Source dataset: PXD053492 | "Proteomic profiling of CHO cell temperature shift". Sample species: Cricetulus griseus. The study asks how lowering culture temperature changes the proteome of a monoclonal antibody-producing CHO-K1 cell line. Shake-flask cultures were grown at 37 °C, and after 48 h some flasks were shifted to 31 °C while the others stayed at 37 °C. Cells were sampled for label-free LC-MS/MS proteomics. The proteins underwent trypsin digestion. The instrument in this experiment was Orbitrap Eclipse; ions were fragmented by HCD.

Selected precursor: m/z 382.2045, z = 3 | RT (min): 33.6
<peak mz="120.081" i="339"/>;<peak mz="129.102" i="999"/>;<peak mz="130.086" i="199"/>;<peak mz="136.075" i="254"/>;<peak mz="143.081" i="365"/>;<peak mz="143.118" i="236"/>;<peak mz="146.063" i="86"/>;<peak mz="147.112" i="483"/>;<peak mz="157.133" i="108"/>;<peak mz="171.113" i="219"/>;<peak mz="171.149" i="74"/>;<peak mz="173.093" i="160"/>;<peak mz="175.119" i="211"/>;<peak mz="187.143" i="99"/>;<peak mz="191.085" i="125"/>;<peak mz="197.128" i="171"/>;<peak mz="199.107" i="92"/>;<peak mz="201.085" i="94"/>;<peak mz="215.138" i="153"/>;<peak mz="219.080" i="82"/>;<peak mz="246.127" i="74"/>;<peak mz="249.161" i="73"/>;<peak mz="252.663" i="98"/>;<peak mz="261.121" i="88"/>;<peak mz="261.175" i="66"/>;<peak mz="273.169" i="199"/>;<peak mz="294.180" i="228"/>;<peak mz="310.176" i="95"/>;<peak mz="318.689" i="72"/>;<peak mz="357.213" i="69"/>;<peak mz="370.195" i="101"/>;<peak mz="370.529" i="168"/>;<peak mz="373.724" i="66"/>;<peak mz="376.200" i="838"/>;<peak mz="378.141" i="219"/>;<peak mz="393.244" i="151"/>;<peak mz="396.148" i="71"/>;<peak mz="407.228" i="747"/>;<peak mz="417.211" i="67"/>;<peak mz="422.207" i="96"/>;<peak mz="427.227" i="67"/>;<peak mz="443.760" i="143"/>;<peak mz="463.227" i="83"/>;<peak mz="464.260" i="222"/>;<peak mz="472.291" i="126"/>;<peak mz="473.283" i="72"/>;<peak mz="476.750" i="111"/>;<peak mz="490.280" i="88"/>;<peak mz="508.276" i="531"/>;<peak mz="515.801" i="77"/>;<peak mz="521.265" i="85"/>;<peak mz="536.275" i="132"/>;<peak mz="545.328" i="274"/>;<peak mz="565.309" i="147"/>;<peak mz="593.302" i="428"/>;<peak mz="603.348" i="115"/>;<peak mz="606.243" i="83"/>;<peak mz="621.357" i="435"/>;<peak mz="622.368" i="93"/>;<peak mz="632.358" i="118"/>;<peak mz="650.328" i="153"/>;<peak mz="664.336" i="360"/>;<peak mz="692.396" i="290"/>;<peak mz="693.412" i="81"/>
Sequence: EEHIDKVFK - confident
Molecular formula: C52H81N13O16; Intensity explained: 40%; Bonds covered: 8 of 8; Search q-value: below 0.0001; Neutral mass: 1143.592 Da; Residues the ladder does not order: none
Peaks accounted for: 120.081: Imm-F, 129.102: y(1)-H2O, 130.086: y(1)-NH3, 147.112: y(1), 197.128: y(3) 2+, 252.663: y(4)-NH3 2+, 261.175: y(4) 2+, 294.180: y(2), 310.176: y(5)-NH3 2+, 318.689: y(5) 2+, 357.213: internal IDK, 376.200: precursor-H2O 3+, 378.141: b(3)-H2O, 393.244: y(3), 396.148: b(3), 417.211: b(7)-H2O 2+, 443.760: y(7) 2+, 508.276: y(8) 2+, 606.243: b(5)-H2O